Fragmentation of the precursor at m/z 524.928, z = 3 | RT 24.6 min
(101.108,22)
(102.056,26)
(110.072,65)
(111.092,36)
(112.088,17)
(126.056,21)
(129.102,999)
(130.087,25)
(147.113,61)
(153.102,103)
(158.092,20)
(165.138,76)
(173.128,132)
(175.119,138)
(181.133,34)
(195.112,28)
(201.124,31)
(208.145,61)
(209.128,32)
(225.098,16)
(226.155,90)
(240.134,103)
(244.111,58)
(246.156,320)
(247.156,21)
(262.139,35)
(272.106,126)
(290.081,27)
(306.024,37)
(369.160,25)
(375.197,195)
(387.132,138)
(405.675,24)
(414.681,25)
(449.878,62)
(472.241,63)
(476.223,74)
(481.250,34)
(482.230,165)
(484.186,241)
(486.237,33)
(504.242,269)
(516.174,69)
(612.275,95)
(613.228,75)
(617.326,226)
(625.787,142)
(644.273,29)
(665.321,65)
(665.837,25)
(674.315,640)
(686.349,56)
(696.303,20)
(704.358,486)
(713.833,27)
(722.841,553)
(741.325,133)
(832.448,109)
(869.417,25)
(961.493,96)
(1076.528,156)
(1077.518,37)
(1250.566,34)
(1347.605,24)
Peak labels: nothing assigned
Candidates: unknown
Neutral mass: 1571.762 Da

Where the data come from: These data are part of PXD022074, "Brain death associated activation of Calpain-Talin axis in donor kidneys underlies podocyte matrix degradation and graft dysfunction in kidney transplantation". Species: Homo sapiens. The sample: run type: fraction series; material: kidney cortex biopsy, pooled; fraction: gel slice 19. The proteins had been digested by trypsin. What were the spectra measured on? Q Exactive HF.